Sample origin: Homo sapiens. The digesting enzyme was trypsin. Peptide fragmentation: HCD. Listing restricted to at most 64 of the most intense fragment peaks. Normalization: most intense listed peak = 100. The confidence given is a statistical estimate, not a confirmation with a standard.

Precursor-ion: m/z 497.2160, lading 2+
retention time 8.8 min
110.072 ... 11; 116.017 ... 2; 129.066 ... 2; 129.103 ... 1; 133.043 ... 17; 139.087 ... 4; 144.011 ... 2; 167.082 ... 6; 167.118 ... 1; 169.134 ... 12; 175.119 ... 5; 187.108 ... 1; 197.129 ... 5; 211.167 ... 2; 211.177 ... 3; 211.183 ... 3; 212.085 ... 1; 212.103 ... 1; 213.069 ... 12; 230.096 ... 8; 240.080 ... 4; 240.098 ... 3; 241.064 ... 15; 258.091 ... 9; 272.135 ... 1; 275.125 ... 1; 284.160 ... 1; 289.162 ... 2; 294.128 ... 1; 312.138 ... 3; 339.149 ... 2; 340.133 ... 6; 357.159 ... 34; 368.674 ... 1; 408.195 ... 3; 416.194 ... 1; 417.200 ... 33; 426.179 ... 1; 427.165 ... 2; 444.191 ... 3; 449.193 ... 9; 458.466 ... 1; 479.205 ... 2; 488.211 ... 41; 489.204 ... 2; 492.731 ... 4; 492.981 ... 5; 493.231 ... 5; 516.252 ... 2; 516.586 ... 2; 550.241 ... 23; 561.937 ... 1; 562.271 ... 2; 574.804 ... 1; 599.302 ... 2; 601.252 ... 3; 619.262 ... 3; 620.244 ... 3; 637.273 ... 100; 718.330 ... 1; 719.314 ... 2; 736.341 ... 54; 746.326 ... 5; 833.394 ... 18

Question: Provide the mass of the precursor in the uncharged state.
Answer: Evaluating 2 × (m/z − 1.00728) gives 992.417 Da.

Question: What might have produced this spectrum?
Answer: C[+57.0215]PVSTC[+57.0215]NR
Confidence: high

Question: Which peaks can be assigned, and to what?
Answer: y5 = 637.273, y6 = 736.341, precursor-H2O^2 = 488.211, b3 = 357.159, y7^2 = 417.200, y4 = 550.241, y7 = 833.394, a1 = 133.043, internal-PV-CO = 169.134, b2 = 258.091, y3 = 449.193, a2 = 230.096, internal-PV = 197.129, y1 = 175.119, b2-H2O = 240.080, b4 = 444.191, y5-H2O = 619.262, y7-H2O^2 = 408.195, y5-NH3 = 620.244, y2 = 289.162, b3-H2O = 339.149, y6-NH3 = 719.314, y6-H2O = 718.330, y6^2 = 368.674, internal-PVS = 284.160, b4-H2O = 426.179, a4 = 416.194, internal-VS = 187.108, y2-NH3 = 272.135